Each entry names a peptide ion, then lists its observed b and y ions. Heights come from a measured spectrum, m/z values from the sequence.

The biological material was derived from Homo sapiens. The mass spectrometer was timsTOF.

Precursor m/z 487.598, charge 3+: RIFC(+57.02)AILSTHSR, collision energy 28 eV
262.151 ... 0.51 "y2+"
399.210 ... 1.00 "y3+"
417.261 ... 0.36 "b3+"
500.258 ... 0.25 "y4+"
577.292 ... 0.42 "b4+"
587.290 ... 0.79 "y5+"
648.329 ... 0.67 "b5+"
700.374 ... 0.84 "y6+"
761.413 ... 0.58 "b6+"
813.458 ... 0.51 "y7+"

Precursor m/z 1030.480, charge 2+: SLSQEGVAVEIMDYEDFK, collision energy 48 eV
409.208 ... 1.00 "y3+"
545.257 ... 0.30 "b5+"
602.278 ... 0.84 "b6+"
701.314 ... 0.24 "y5+"
701.346 ... 0.80 "b7+"
772.384 ... 0.64 "b8+"
816.341 ... 0.80 "y6+"
947.382 ... 0.37 "y7+"
1288.577 ... 0.96 "y10+"
1359.614 ... 0.12 "y11+"

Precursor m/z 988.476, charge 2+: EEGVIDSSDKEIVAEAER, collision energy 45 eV
375.199 ... 1.00 "y3+"
528.266 ... 0.13 "b5+"
575.278 ... 0.21 "y5+"
643.293 ... 0.28 "b6+"
674.347 ... 0.40 "y6+"
817.357 ... 0.35 "b8+"
916.473 ... 0.35 "y8+"
1060.479 ... 0.74 "b10+"
1159.595 ... 0.13 "y10+"
1561.770 ... 0.39 "y14+"

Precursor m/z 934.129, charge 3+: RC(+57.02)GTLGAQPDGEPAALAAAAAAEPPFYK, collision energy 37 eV
422.708 ... 1.00 "b8++"
554.297 ... 0.46 "y4+"
651.350 ... 0.37 "y5+"
705.825 ... 0.46 "b14++"
741.344 ... 0.60 "b15++"
780.393 ... 0.48 "y6+"
833.404 ... 0.52 "b17++"
844.409 ... 0.33 "b8+"
844.438 ... 0.25 "y17++"
851.430 ... 0.58 "y7+"
904.441 ... 0.61 "b19++"
922.467 ... 0.19 "y8+"
939.960 ... 0.26 "b20++"
941.462 ... 0.56 "b9+"
978.989 ... 0.53 "y20++"
993.504 ... 0.44 "y9+"
1075.518 ... 0.53 "b23++"
1135.578 ... 0.28 "y11+"
1242.553 ... 0.21 "b12+"

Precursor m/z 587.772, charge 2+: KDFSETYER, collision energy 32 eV
478.230 ... 0.82 "b4+"
568.273 ... 0.64 "y4+"
607.272 ... 0.84 "b5+"
697.315 ... 0.37 "y5+"
784.347 ... 0.41 "y6+"
931.416 ... 1.00 "y7+"
1046.443 ... 0.29 "y8+"

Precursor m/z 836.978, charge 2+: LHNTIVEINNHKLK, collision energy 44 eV
365.193 ... 0.46 "b3+"
466.241 ... 0.37 "b4+"
579.325 ... 0.29 "b5+"
678.393 ... 0.38 "b6+"
995.563 ... 1.00 "y8+"
1094.632 ... 0.19 "y9+"
1207.716 ... 0.30 "y10+"

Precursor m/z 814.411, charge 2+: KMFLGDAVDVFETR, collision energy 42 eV
260.143 ... 0.60 "b2+"
276.167 ... 0.35 "y2+"
405.209 ... 1.00 "y3+"
407.211 ... 0.46 "b3+"
520.295 ... 0.23 "b4+"
552.278 ... 0.35 "y4+"
651.346 ... 0.48 "y5+"
692.344 ... 0.27 "b6+"
763.381 ... 0.25 "b7+"
766.373 ... 0.44 "y6+"
862.449 ... 0.28 "b8+"
865.441 ... 0.40 "y7+"
936.479 ... 0.33 "y8+"
1051.505 ... 0.56 "y9+"
1108.527 ... 0.65 "y10+"
1221.611 ... 0.30 "y11+"
1223.613 ... 0.16 "b11+"
1368.679 ... 0.29 "y12+"

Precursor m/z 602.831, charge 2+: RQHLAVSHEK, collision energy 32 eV
276.155 ... 1.00 "y2+"
413.214 ... 0.40 "y3+"
422.226 ... 0.84 "b3+"
500.246 ... 0.59 "y4+"
535.310 ... 0.35 "b4+"
599.315 ... 0.76 "y5+"
606.347 ... 0.94 "b5+"
670.352 ... 0.59 "y6+"
705.415 ... 0.71 "b6+"
792.448 ... 0.84 "b7+"
929.506 ... 0.65 "b8+"
1048.553 ... 0.36 "y9+"

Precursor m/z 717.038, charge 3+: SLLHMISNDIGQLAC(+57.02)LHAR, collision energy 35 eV
364.187 ... 0.66 "y6++"
383.215 ... 1.00 "y3+"
496.299 ... 0.56 "y4+"
582.307 ... 0.37 "b5+"
627.325 ... 0.47 "y11++"
655.332 ... 0.08 "b12++"
656.330 ... 0.52 "y5+"
695.391 ... 0.77 "b6+"
727.367 ... 0.36 "y6+"
782.423 ... 0.44 "b7+"
840.451 ... 0.69 "y7+"
896.466 ... 0.34 "b8+"
952.479 ... 0.53 "b17++"
968.509 ... 0.19 "y8+"
1011.493 ... 0.09 "b9+"
1025.531 ... 0.48 "y9+"
1309.657 ... 0.15 "b12+"

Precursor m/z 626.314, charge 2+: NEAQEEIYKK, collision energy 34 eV
275.208 ... 0.80 "y2+"
315.130 ... 0.83 "b3+"
438.271 ... 0.69 "y3+"
551.355 ... 0.77 "y4+"
680.398 ... 0.43 "y5+"
701.274 ... 0.57 "b6+"
809.440 ... 0.80 "y6+"
814.358 ... 0.44 "b7+"
937.499 ... 0.61 "y7+"
1008.536 ... 1.00 "y8+"
1137.579 ... 0.48 "y9+"

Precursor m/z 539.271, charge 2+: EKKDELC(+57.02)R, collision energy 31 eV
258.145 ... 0.23 "b2+"
335.150 ... 0.52 "y2+"
448.234 ... 0.40 "y3+"
501.267 ... 0.37 "b4+"
577.276 ... 0.73 "y4+"
630.309 ... 0.24 "b5+"
692.303 ... 1.00 "y5+"
820.398 ... 0.95 "y6+"
948.493 ... 0.17 "y7+"

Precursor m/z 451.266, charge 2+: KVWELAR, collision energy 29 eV
228.171 ... 0.66 "b2+"
246.156 ... 0.93 "y2+"
359.240 ... 0.70 "y3+"
488.283 ... 0.74 "y4+"
656.377 ... 0.26 "b5+"
674.362 ... 1.00 "y5+"
773.430 ... 0.58 "y6+"

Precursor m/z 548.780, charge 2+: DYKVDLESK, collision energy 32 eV
234.145 ... 1.00 "y2+"
363.187 ... 0.52 "y3+"
476.271 ... 0.46 "y4+"
506.261 ... 0.23 "b4+"
591.298 ... 0.67 "y5+"
621.288 ... 0.44 "b5+"
690.367 ... 0.85 "y6+"
734.372 ... 0.34 "b6+"
818.462 ... 0.59 "y7+"
863.415 ... 0.21 "b7+"
950.447 ... 0.26 "b8+"

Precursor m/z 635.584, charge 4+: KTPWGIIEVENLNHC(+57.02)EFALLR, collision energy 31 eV
288.203 ... 0.81 "y2+"
401.287 ... 0.67 "y3+"
472.324 ... 0.81 "y4+"
513.282 ... 0.33 "b4+"
570.303 ... 0.64 "b5+"
580.287 ... 0.84 "y9++"
619.393 ... 0.76 "y5+"
636.830 ... 0.60 "y10++"
683.388 ... 1.00 "b6+"
693.851 ... 0.83 "y11++"
748.435 ... 0.23 "y6+"
758.372 ... 0.37 "y12++"
796.472 ... 0.37 "b7+"
807.906 ... 0.35 "y13++"
872.428 ... 0.85 "y14++"
908.466 ... 0.33 "y7+"
925.514 ... 0.67 "b8+"
928.970 ... 0.07 "y15++"
1024.583 ... 0.17 "b9+"
1034.501 ... 0.67 "b17++"
1045.525 ... 0.54 "y8+"
1153.625 ... 0.40 "b10+"
1159.568 ... 0.31 "y9+"